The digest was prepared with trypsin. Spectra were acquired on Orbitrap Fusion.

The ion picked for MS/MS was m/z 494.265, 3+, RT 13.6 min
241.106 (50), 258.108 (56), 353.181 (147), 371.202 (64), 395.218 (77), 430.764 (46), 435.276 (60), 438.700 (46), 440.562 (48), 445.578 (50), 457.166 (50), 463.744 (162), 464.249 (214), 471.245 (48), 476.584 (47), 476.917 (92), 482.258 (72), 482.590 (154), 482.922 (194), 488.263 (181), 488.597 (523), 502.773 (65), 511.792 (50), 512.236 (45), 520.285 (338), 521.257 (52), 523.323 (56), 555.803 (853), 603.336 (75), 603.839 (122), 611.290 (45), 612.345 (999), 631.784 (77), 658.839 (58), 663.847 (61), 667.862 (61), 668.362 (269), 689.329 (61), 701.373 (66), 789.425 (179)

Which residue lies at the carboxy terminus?
K = lysine.

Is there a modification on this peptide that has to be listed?
No modification to report.

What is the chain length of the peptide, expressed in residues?
Length: 12 residues.

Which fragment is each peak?
y4 (523.323), y6 +HE (789.425), y6^2+ (395.218), y7^2+ +H (463.744), y8^2+ +L (520.285), y9^2+ +A (555.803), y10^2+ +L (612.345), b2 +EQ (258.108), y10-H2O^2+ (603.336), y10-NH3^2+ (603.839), y11-NH3^2+ (667.862), b3-H2O (353.181), b9-H2O^2+ (521.257), b11-H2O^2+ (658.839), p-H2O^3+ (488.263), p-NH3^3+ (488.597)

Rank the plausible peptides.
EQLALHHETFKK
Confidence: 99%

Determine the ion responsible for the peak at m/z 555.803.
You are looking at y9^2+ at m/z 555.803, which corresponds to the last 9 residues (ALHHETFKK), charge 2+.

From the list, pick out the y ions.
y4, y6, y7, y8, y9 and y10.

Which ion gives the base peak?
m/z 612.345 is labelled y10^2+, which refers to the last 10 residues (LALHHETFKK), charge 2+.

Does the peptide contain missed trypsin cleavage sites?
missed=1; after K11.